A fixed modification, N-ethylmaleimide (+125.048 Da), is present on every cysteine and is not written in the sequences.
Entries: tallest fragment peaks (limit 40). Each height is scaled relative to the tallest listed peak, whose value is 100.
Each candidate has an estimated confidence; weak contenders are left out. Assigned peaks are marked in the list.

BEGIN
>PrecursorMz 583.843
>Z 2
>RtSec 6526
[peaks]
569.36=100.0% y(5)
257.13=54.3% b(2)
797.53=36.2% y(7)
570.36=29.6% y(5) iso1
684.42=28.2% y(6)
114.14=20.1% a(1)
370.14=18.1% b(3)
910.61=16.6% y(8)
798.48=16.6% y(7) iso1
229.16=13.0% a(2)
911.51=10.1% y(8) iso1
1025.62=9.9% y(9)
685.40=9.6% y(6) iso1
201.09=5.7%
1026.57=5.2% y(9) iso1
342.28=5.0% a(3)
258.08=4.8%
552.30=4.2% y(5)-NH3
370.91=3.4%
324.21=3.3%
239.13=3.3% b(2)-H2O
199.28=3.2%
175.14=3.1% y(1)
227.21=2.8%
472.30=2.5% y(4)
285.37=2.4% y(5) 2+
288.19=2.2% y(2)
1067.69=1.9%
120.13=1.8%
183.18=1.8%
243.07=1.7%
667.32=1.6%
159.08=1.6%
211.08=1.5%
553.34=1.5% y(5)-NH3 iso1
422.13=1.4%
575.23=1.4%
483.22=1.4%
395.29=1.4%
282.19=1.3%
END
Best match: [Acetyl]-VDILDPALLR (0.85)
Formula: C53H91N13O16
Bond coverage: 8 of 9
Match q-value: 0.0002
Observed mass: 1165.671 Da

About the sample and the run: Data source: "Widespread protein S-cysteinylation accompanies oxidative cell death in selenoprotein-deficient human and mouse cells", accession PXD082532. Species listed for the study: Homo sapiens and Mus musculus. Experimental condition: extract: in-gel tryptic digest. The enzyme used for digestion was trypsin. Acquired on Orbitrap Fusion Lumos with HCD. Expect fragment mass errors of up to 0.5 m/z.